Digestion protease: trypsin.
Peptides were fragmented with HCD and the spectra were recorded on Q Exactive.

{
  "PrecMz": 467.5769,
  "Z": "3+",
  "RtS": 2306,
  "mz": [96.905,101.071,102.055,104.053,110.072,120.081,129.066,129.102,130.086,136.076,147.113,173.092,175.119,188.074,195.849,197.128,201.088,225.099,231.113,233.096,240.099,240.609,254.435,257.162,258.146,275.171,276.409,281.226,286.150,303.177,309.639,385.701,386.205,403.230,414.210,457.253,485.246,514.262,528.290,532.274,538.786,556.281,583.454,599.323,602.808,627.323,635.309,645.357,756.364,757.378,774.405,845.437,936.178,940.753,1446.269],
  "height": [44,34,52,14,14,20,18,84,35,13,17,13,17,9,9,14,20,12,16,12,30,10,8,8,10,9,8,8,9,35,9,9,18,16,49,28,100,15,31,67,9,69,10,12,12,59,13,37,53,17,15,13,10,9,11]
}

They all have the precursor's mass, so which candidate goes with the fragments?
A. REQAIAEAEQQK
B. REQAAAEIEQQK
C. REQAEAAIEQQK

Option B, REQAAAEIEQQK. Count the b and y ions that match: 7 for A, 13 for B and 9 for C.

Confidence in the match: 99%
Peak identities:
101.071: imm(Q)
102.055: imm(E)
129.102: y1-H2O
130.086: y1-NH3
147.113: y1
173.092: internal AE-CO
201.088: internal AE
257.162: y2-H2O
258.146: y2-NH3
275.171: y2
286.150: b2
386.205: y3-NH3
403.230: y3
414.210: b3
457.253: a4
485.246: b4
514.262: y4-H2O
528.290: a5
532.274: y4
556.281: b5
599.323: a6
627.323: b6
645.357: y5
756.364: b7
757.378: y6-NH3
774.405: y6
845.437: y7